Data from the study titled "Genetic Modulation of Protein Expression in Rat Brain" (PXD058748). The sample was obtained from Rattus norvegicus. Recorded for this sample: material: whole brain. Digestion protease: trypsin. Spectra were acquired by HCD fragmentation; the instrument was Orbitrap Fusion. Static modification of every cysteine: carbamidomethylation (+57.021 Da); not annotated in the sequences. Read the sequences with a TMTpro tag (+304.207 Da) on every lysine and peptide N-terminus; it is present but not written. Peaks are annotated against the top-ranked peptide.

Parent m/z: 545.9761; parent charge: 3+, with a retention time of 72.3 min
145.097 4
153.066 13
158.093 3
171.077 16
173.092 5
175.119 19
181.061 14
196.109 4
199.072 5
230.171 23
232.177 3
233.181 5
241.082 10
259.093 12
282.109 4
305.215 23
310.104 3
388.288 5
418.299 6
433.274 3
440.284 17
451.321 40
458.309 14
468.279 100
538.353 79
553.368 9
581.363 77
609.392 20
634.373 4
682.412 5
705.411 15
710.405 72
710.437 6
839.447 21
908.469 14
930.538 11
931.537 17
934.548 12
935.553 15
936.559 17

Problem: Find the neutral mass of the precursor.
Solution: 1634.906 Da [(m/z − 1.00728) × 3].

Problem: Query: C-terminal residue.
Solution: Lysine [K].

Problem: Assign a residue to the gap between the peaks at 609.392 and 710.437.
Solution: Delta = 101.045; match: threonine (T) (residue mass 101.048).

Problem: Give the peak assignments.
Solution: 468.279 [b1], 538.353 [y2], 581.363 [b2], 710.405 [b3], 451.321 [y1], 305.215 [intact tag], 839.447 [b4], 609.392 [y3], 440.284 [a1], 908.469 [b5-H2O], 259.093 [internal-EE], 241.082 [internal-EE-H2O], 553.368 [a2], 710.437 [y4], 173.092 [internal-TA], 682.412 [a3], 145.097 [internal-TA-CO]

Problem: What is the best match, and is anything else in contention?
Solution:
1. YIEESTASK (0.99)

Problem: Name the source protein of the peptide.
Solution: Mitochondrial proton/calcium exchanger protein (Letm1, Q5XIN6), residues 597 to 605.

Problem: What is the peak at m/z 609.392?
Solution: The peak at m/z 609.392 is assigned to y3, which represents the last 3 residues (ASK), charge 1+.